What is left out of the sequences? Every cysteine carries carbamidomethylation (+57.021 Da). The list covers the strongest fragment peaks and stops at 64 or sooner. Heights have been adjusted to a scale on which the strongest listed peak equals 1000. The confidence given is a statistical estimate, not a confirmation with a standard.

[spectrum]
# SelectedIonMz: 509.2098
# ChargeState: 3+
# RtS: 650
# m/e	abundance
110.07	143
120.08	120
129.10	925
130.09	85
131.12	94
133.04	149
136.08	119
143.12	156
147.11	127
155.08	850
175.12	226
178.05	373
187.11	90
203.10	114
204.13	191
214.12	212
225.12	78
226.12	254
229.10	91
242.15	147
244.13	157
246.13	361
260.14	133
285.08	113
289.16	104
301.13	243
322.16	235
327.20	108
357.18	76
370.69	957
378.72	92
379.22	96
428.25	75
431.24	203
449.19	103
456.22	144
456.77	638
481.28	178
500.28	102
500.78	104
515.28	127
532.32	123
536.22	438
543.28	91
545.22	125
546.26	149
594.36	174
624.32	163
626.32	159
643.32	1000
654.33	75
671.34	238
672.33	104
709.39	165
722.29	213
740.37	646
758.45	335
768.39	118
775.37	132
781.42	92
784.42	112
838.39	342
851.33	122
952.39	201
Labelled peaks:
110.07  imm H
133.04  a1
136.08  imm Y
175.12  y1
246.13  a2
289.16  y2
449.19  y3
536.22  y4
545.22  y9^2
722.29  y6
851.33  y7
952.39  y8
Peptide matches:
  CLYHTEGESCNR - high
Formula: C60H92N20O23S2
Monoisotopic mass: 1524.6086 Da
Intensity explained: 16%
Backbone bonds with an ion: 8 of 11
Source protein: Laminin subunit beta-1 (lamb1a, Q8JHV7)
Position in protein: 996-1007
Organism: Danio rerio
Neutral mass: 1524.608 Da
Residues whose order the peaks leave open: C1-Y3, G7-E8

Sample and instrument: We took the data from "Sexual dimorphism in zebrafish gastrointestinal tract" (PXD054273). The origin of the sample is Danio rerio. Experimental condition: material: gastrointestinal tract. Protease used: trypsin. Instrument and fragmentation method: Q Exactive HF, HCD.